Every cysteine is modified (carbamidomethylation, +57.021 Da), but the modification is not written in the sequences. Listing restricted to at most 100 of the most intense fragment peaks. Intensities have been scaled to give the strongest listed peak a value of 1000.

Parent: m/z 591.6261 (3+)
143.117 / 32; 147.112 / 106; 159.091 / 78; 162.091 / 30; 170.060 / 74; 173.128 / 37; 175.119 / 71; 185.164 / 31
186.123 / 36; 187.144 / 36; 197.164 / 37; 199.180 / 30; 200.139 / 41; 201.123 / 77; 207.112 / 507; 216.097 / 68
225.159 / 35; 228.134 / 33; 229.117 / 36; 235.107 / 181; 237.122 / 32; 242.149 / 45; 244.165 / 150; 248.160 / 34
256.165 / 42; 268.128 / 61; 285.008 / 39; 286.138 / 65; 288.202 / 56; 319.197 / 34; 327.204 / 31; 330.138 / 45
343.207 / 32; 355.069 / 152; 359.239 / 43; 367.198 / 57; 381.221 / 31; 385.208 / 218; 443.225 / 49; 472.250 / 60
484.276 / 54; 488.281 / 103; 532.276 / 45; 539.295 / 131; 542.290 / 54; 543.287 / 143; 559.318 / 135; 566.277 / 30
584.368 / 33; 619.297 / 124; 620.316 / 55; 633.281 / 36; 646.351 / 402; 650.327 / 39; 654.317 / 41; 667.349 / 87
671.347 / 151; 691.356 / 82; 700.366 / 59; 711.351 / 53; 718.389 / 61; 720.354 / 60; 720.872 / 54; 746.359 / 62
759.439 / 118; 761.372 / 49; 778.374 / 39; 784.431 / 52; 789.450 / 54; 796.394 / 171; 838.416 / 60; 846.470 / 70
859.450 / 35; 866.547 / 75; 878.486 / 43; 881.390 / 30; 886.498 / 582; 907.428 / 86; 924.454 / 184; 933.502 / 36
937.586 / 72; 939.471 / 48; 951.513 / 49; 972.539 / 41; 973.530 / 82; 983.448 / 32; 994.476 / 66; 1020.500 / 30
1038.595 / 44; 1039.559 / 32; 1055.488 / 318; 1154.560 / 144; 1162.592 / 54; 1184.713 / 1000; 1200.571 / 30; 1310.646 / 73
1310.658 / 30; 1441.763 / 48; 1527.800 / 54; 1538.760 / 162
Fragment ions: y1 +K 147.112, y2 +P 244.165, y3 +H 381.221, y5 +GT 539.295, y6 +Q 667.349, y7 +E 796.394, y8 +Q 924.454, y9 +M 1055.488, y10 +V 1154.560, y11 +K(+27.99) 1310.646, y12(2+) +E 720.354, y13 +V 1538.760, b2 +SF 235.107, b5 +VEK(+27.99) 619.297, y6-17 650.327, y7-18 778.374, y8-17 907.428, y12-18(2+) 711.351, y13-17(2+) 761.372, b6-18 700.366, a2 207.112, internal VEK(+27.99)-18 367.198, internal VEK(+27.99) 385.208, internal VEK(+27.99)V 484.276, internal FVEK(+27.99) 532.276
Plausible peptides:
  SFVEK(+27.99)VMQEQGTHPK [90%]
Mods: formylation on K5
Precursor mass error: +0.1 ppm
From protein: Myosin-9 (MYH9, P35579)
Protein's organism: Homo sapiens
Order not shown by the fragments: S1-F2, G11-T12

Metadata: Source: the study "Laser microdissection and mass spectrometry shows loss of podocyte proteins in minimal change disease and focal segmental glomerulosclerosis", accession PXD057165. Taxonomy: Homo sapiens. Recorded for this sample: material: kidney glomeruli (laser-microdissected, FFPE biopsy); clinical group: membranous nephropathy. Proteolysis: trypsin. The peptides were measured on Q Exactive.